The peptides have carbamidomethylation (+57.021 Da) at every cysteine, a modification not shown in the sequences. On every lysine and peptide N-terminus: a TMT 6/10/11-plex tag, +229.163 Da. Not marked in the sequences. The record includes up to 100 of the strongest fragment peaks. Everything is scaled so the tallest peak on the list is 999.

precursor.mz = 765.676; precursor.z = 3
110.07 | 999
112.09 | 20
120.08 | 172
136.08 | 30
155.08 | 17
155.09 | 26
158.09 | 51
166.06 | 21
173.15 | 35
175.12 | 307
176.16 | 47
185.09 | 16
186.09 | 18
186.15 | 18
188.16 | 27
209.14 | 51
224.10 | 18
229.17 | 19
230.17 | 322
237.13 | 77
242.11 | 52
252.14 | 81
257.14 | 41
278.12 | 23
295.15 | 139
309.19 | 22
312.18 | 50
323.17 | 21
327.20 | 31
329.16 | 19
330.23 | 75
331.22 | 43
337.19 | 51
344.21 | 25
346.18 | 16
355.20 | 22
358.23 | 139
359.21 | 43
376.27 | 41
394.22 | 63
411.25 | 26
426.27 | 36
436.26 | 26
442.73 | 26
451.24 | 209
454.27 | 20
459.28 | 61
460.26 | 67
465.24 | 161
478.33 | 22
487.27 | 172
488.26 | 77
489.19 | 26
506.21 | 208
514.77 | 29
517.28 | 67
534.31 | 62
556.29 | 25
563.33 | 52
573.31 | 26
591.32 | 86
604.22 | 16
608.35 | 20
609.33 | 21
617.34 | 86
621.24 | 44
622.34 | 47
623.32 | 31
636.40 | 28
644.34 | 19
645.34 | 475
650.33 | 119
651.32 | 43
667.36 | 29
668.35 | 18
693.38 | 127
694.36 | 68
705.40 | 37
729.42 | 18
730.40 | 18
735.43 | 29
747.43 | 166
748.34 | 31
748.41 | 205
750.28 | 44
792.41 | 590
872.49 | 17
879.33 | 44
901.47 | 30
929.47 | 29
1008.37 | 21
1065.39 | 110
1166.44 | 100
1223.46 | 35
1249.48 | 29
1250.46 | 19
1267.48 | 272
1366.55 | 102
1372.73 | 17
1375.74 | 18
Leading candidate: TEGQFHVTTGEEEDCGNR
ID confidence: 0.99
Modified residues: only the fixed ones
Chemical formula: C90[13C]4H144N27[15N]O37S
Theoretical neutral mass: 2294.0072 Da
Intensity explained: 59%
Neutral mass: 2294.006 Da
Explained peaks: {"175.12": "y1", "346.18": "y3", "506.21": "y4", "621.24": "y5", "750.28": "y6", "879.33": "y7", "1008.37": "y8", "1065.39": "y9", "1166.44": "y10", "1267.48": "y11", "1366.55": "y12", "331.22": "b1", "460.26": "b2", "517.28": "b3", "645.34": "b4", "792.41": "b5", "929.47": "b6", "465.24": "b6^2", "514.77": "b7^2", "158.09": "y1-NH3", "329.16": "y3-NH3", "489.19": "y4-NH3", "604.22": "y5-NH3", "1249.48": "y11-H2O", "1250.46": "y11-NH3", "556.29": "b8-H2O^2", "617.34": "a4", "901.47": "a6", "186.09": "internal GQ", "209.14": "internal HV-CO", "237.13": "internal HV", "110.07": "H immonium", "112.09": "R-NH3 immonium", "120.08": "F immonium", "230.17": "tag ion"}

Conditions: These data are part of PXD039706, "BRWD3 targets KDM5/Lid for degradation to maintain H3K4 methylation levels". Taxon: Drosophila melanogaster. Experimental condition: material: embryos; time: 18-24 h after egg laying; extract: anti-HA immunoprecipitation; mixed conditions: BRWD3-HA IP and Oregon-R control IP, 3 replicates each. Proteins were proteolysed with trypsin. Spectra were acquired by HCD fragmentation; the instrument was Orbitrap Fusion.